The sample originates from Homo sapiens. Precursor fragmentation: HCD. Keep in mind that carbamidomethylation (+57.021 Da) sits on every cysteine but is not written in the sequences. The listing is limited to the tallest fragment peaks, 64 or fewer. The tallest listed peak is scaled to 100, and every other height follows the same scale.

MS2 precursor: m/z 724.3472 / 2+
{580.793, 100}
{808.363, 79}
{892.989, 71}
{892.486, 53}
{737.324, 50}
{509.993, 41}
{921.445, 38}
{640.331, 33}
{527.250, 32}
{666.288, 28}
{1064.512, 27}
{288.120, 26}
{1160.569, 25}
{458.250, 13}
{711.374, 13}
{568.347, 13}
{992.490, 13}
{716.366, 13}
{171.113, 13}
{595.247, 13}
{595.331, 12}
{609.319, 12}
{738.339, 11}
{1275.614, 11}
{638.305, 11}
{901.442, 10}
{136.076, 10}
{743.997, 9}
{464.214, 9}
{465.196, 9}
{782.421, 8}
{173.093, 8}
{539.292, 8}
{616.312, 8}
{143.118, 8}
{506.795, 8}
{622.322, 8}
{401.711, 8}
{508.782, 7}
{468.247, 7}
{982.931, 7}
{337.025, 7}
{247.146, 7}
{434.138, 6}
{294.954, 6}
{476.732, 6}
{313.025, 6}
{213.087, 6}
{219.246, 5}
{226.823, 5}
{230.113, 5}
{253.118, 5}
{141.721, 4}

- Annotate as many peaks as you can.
  464.214 y4
595.247 y5
666.288 y6
737.324 y7
808.363 y8
921.445 y9
992.490 y10
1160.569 y12
580.793 y12++
1275.614 y13
638.305 y13++
173.093 b2
288.120 b3
527.250 b6
640.331 b7
711.374 b8
622.322 b7-H2O
213.087 DP internal

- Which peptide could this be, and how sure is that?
  TADPAALAAAMDSSR
Confidence in the match: firm, 99%
Other candidates: none in contention

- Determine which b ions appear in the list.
  b2, b3, b6, b7 and b8.

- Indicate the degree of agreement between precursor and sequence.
  theoretical_mz=724.3459; error=+1.8 ppm.

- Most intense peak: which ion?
  m/z 580.793 is due to y12++, that is, the last 12 residues (PAALAAAMDSSR), charge 2+.